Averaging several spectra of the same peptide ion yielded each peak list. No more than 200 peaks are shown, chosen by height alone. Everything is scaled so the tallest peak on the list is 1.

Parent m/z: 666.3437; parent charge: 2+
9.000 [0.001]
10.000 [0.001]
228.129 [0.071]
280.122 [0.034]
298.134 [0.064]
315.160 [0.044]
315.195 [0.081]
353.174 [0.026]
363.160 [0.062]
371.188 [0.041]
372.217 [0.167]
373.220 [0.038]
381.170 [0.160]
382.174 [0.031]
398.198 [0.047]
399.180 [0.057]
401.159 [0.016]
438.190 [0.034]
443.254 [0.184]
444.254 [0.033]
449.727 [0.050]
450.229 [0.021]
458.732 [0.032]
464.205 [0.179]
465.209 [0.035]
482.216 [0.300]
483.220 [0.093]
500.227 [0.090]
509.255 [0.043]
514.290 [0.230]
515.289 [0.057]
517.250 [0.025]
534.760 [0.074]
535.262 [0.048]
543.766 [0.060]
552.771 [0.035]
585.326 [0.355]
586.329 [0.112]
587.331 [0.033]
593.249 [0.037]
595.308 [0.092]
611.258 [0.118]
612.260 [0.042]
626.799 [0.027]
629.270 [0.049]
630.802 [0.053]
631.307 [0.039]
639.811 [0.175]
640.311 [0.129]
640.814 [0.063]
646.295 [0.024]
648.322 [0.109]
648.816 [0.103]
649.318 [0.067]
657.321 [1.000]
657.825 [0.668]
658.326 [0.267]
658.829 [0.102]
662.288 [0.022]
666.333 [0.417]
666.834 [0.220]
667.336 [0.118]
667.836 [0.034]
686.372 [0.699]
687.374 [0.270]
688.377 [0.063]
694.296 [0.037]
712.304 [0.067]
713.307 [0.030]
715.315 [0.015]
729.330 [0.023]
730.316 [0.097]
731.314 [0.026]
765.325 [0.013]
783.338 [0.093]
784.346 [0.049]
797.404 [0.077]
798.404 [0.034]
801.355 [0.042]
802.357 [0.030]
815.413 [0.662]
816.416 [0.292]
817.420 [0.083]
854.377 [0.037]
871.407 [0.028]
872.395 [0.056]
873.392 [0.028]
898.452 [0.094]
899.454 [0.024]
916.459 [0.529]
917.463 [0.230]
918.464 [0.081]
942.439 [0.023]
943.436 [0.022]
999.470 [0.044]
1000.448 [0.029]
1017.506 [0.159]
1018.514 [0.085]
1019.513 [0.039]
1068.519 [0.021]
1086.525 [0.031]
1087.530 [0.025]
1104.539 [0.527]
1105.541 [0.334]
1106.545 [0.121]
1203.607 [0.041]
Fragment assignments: 228.129 (b2); 298.134 (b3-NH3); 315.160 (b3); 315.195 (y3); 372.217 (y4); 373.220 (y4 isotope); 398.198 (b4-H2O); 399.180 (b4-NH3); 443.254 (y5); 444.254 (y5 isotope); 449.727 (y10-H2O++); 450.229 (y10-H2O++ isotope); 458.732 (y10++); 500.227 (b5-NH3); 509.255 (y11++); 514.290 (y6); 515.289 (y6 isotope); 517.250 (b5); 543.766 (y12-H2O++); 552.771 (y12++); 585.326 (y7); 586.329 (y7 isotope); 587.331 (y7 2nd isotope); 629.270 (b6-NH3); 646.295 (b6); 657.321 (precursor-H2O++); 657.825 (precursor-H2O++ isotope); 658.326 (precursor-H2O++ 2nd isotope); 658.829 (precursor-H2O++ 3rd isotope); 666.333 (precursor++); 666.834 (precursor++ isotope); 667.336 (precursor++ 2nd isotope); 667.836 (precursor++ 3rd isotope); 686.372 (y8); 687.374 (y8 isotope); 688.377 (y8 2nd isotope); 729.330 (b7-H2O); 730.316 (b7-NH3); 731.314 (b7-NH3 isotope); 797.404 (y9-H2O); 798.404 (y9-H2O isotope); 801.355 (b8-NH3); 802.357 (b8-NH3 isotope); 815.413 (y9); 816.416 (y9 isotope); 817.420 (y9 2nd isotope); 871.407 (b9-H2O); 872.395 (b9-NH3); 873.392 (b9-NH3 isotope); 898.452 (y10-H2O); 899.454 (y10-H2O isotope); 916.459 (y10); 917.463 (y10 isotope); 918.464 (y10 2nd isotope); 942.439 (b10-H2O); 943.436 (b10-H2O isotope); 999.470 (b11-H2O); 1000.448 (b11-NH3); 1086.525 (y12-H2O); 1087.530 (y12-H2O isotope); 1104.539 (y12); 1105.541 (y12 isotope); 1106.545 (y12 2nd isotope); 1203.607 (y13)
Assignment: QVSTTETAAAGPAK (confident, 99%)
Mods: none; Theoretical neutral mass: 1330.6729 Da; Stretches of unproven order: P12-K14

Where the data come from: Sample: Zea mays. Acquired with CID fragmentation.